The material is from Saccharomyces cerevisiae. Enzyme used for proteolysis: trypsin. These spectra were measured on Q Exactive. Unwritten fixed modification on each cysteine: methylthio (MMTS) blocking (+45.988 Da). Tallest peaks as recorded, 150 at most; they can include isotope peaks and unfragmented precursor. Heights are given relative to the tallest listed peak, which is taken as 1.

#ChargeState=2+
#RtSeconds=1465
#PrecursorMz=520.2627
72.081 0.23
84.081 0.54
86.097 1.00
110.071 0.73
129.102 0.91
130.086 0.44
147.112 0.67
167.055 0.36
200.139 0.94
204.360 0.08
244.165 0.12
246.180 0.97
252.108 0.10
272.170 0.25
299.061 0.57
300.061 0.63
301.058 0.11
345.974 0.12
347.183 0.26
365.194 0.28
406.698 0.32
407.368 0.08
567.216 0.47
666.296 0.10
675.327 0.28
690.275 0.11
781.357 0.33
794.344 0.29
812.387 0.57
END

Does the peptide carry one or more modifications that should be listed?
Negative.

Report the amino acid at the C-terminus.
Residue: lysine (K).

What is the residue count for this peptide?
The peptide has 9 residues.

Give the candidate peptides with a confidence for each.
NIHNAEDVK
Confidence: 99%

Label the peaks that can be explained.
147.112: y1, 246.180: y2, 675.327: y6, 812.387: y7, 406.698: y7^2+, 365.194: b3, 794.344: b7, 129.102: y1-18, 130.086: y1-17, 347.183: b3-18, 200.139: a2, 252.108: internal HN, 72.081: immonium V, 84.081: immonium K-17, 86.097: immonium L/I, 110.071: immonium H

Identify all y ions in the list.
y1, y2, y6 and y7.

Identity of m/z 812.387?
m/z 812.387, ion y7, the last 7 residues (HNAEDVK), charge 1+.

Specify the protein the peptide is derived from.
Uncharacterized protein YPL245W (YPL245W, Q12179), residues 408 to 416.